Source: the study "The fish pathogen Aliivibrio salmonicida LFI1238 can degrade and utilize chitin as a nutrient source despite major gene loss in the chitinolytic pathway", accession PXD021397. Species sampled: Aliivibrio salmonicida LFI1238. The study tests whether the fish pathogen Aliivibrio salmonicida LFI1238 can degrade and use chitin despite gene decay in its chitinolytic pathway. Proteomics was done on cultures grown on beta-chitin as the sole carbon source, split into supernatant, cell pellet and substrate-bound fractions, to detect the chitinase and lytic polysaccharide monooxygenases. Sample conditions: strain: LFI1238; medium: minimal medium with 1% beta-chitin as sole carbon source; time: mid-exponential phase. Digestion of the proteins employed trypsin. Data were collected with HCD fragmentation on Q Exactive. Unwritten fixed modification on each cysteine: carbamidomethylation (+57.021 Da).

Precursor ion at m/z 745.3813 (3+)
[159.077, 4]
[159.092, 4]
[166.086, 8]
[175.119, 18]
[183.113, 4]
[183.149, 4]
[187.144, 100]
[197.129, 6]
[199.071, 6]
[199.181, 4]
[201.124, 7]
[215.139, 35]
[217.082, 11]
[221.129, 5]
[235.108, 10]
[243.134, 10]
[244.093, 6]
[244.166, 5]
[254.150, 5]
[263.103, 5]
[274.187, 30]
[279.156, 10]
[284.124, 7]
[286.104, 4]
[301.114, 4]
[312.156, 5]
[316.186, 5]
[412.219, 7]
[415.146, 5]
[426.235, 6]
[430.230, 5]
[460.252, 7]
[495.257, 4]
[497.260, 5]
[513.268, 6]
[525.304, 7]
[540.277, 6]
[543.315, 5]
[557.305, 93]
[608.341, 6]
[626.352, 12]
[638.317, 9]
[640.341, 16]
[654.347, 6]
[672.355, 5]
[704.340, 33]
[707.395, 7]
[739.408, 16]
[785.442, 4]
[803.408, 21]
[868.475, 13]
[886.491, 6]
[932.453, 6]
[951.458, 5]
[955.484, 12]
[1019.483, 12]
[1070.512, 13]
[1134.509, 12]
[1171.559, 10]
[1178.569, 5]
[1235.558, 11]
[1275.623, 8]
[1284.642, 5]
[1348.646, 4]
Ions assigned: {"y1 +R": 175.119, "y2 +V": 274.187, "y4 +GE": 460.252, "y5 +P": 557.305, "y5^2+": 279.156, "y6 +M(ox)": 704.340, "y7 +V": 803.408, "y8 +E": 932.453, "y9 +S": 1019.483, "y10 +D": 1134.509, "y11 +T": 1235.558, "y12 +L": 1348.646, "b2 +TI": 215.139, "b3 +T": 316.186, "b9": 886.491, "y5-NH3": 540.277, "y6-CH4SO": 640.341, "y7-CH4SO": 739.408, "y9-CH4SO": 955.484, "y10-CH4SO": 1070.512, "y11-CH4SO": 1171.559, "y12-CH4SO": 1284.642, "y18-NH3^2+": 951.458, "b2-H2O": 197.129, "b5-H2O": 426.235, "b6-H2O": 513.268, "b7-H2O": 626.352, "b9-H2O": 868.475, "a2": 187.144, "int(TG)": 159.077, "int(SL-H2O)": 183.113, "int(TD-H2O)": 199.071, "int(SL)": 201.124, "int(TD)": 217.082, "int(LE)": 243.134, "int(PGE)": 284.124}
Sequence: TITGASLLELTDSEVM(ox)PGEVR
Probability correct: 99%
Calculated mass: 2233.1148 Da; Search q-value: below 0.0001; Source protein: Na(+)-translocating NADH-quinone reductase subunit A (nqrA, B6EIC3); Residues whose order the peaks leave open: T1-I2, G4-E9, G18-E19